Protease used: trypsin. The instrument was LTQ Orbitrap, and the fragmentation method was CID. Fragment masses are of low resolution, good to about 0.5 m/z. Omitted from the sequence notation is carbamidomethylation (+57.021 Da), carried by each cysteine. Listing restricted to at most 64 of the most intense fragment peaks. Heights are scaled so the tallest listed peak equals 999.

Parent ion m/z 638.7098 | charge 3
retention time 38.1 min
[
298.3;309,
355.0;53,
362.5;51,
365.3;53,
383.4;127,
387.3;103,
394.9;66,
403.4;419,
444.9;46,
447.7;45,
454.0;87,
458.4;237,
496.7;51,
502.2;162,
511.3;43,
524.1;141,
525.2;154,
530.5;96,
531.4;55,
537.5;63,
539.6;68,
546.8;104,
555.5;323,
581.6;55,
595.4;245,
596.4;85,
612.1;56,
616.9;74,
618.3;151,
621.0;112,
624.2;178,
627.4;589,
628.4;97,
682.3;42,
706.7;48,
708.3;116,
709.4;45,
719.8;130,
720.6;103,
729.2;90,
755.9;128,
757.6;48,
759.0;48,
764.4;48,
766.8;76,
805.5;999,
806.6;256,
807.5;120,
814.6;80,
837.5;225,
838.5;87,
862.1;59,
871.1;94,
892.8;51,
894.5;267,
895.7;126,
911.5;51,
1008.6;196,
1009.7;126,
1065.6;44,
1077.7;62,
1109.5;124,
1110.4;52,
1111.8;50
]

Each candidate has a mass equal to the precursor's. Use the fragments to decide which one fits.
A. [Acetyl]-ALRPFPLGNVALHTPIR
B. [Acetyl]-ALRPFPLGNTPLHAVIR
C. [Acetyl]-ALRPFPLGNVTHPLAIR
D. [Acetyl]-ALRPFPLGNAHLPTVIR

B

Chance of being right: 99%
Fragment assignments: 805.5: y7 | 627.4: b5 | 403.4: y7++ | 555.5: b10++ | 298.3: y5++ | 894.5: b8 | 806.6: y7 isotope | 595.4: y5 | 458.4: y4 | 837.5: b7 | 1008.6: b9 | 383.4: b3 | 1009.7: b9 isotope | 895.7: b8 isotope | 1109.5: b10 | 708.3: y6 | 387.3: y3 | 628.4: b5 isotope | 530.5: y10-H2O++ | 729.2: b13++ | 454.0: y8++ | 838.5: b7 isotope | 596.4: y5 isotope | 539.6: y10++ | 1077.7: y10 | 365.3: b3-H2O | 1110.4: b10 isotope | 764.4: b14++ | 709.4: y6 isotope | 447.7: b8++